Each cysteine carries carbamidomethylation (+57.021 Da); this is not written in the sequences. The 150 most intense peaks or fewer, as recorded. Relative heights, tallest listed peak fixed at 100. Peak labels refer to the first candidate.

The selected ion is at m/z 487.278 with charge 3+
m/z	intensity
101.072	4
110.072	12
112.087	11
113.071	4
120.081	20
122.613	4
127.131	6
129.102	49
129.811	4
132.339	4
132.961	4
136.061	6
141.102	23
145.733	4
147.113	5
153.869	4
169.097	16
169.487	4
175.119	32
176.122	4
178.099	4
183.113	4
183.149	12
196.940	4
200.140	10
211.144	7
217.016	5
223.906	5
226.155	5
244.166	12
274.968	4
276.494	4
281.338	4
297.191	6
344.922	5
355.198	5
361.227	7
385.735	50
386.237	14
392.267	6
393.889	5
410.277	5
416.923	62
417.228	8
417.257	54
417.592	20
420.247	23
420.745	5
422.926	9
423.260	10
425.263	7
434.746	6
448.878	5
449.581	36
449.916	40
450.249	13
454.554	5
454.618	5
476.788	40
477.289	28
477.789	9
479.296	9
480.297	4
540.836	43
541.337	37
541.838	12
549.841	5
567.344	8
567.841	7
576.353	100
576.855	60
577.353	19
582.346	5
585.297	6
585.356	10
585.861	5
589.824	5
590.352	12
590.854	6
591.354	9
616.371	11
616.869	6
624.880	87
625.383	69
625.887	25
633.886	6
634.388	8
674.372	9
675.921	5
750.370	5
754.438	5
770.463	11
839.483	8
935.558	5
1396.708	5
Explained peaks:
y1: 175.119
y6: 770.463
y6²⁺: 385.735
y9²⁺: 589.824
y10³⁺: 417.228
y11³⁺: 449.581
b2: 211.144
b4: 410.277
y7-H3PO4: 839.483
y7-H3PO4²⁺: 420.247
y8-H3PO4²⁺: 476.788
y9-H3PO4²⁺: 540.836
y10-H3PO4²⁺: 576.353
y11-H3PO4²⁺: 624.880
b4-H2O: 392.267
a2: 183.149
precursor-H3PO4³⁺: 454.618
int. PA-CO: 141.102
int. PA: 169.097
int. AK: 200.140
int. PAK: 297.191
Imm-Q: 101.072
Imm-R-NH3: 112.087
y1+i: 176.122
y6²⁺+i: 386.237
y7-H3PO4²⁺+i: 420.745
y11³⁺+i: 449.916
y11³⁺+2i: 450.249
y8-H3PO4²⁺+i: 477.289
y8-H3PO4²⁺+2i: 477.789
y9-H3PO4²⁺+i: 541.337
y9-H3PO4²⁺+2i: 541.838
y10-H3PO4²⁺+i: 576.855
y10-H3PO4²⁺+2i: 577.353
y11-H3PO4²⁺+i: 625.383
y11-H3PO4²⁺+2i: 625.887
Candidates:
1. IPAKLS[Phospho]PTQLRR, firm
PTMs: phosphorylation on S6; Chemical formula: C61H111N20O19P; Calculated monoisotopic mass: 1458.8072 Da; Intensity explained: 63%; Backbone bonds with an ion: 6 of 11

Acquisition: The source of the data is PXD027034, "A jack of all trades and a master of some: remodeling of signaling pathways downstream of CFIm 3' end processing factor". The origin of the sample is Homo sapiens. The sample: material: cultured cells (cell line). Instrument: Q Exactive HF.